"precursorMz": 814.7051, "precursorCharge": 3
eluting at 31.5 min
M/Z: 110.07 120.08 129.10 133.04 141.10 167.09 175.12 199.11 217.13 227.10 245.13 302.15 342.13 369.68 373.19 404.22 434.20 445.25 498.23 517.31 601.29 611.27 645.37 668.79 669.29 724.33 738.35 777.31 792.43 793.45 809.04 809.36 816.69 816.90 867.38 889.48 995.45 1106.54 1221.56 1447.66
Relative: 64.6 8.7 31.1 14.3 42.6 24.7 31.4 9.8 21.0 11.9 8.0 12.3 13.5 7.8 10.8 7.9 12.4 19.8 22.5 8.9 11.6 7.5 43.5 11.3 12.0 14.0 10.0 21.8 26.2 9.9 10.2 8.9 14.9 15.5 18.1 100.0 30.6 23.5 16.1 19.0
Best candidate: KSE[+57.0215]AQHEQPEDGC[+57.0215]PFGALTQR
Estimated confidence: very low, 30%
Other possibilities: [+57.0215]-KSEAQHEQPEDGC[+57.0215]PFGALTQR (very low, 20%); KSEAQH[+57.0215]EQPEDGC[+57.0215]PFGALTQR (very low, 10%); something unlisted (low, 40%)
Too few site-determining ions to place the modification firmly.
Fragment assignments (best match):
| m/z | ion |
|---|---|
| 175.12 | y_1 +R |
| 404.22 | y_3 +TQ |
| 517.31 | y_4 +L |
| 645.37 | y_6 +GA |
| 792.43 | y_7 +F |
| 889.48 | y_8 +P |
| 445.25 | y_8(2+) |
| 1106.54 | y_10 +GC[+57.0215] |
| 1447.66 | y_13 +PED |
| 724.33 | y_13(2+) |
| 601.29 | b_5 |
| 738.35 | b_6 +H |
| 369.68 | b_6(2+) |
| 867.38 | b_7 +E |
| 434.20 | b_7(2+) |
| 995.45 | b_8 +Q |
| 498.23 | b_8(2+) |
| 1221.56 | b_10 +PE |
| 611.27 | b_10(2+) |
| 668.79 | b_11(2+) +D |
| 777.31 | b_13(2+) +GC[+57.0215] |
| 199.11 | b_2-17 |
| 809.04 | precursor-17(3+) |
| 217.13 | int(PF-28) |
| 227.10 | int(PE) |
| 245.13 | int(PF) |
| 302.15 | int(PFG) |
| 342.13 | int(PED) |
| 373.19 | int(PFGA) |
| 110.07 | imm(H) |
| 120.08 | imm(F) |
| 133.04 | imm(C(cam)) |
| 669.29 | b_11(2+)+i |

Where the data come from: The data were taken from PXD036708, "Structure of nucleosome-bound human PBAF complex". Species of origin: Homo sapiens. PBAF (expressed in Expi293F cells) mixed 1:1 with acetylated nucleosome plus ADP-BeF3, cross-linked with DSS, acetone precipitated, reduced, alkylated, trypsin digested, C18 desalted; EASY-nLC, Q Exactive DDA, pLink2 analysis. Recorded for this sample: strain: Expi293F; material: purified recombinant PBAF complex bound to acetylated nucleosome; treatment: DSS cross-linking with ADP-BeF3. The digest was prepared with trypsin. Acquisition details: instrument Q Exactive, fragmentation HCD.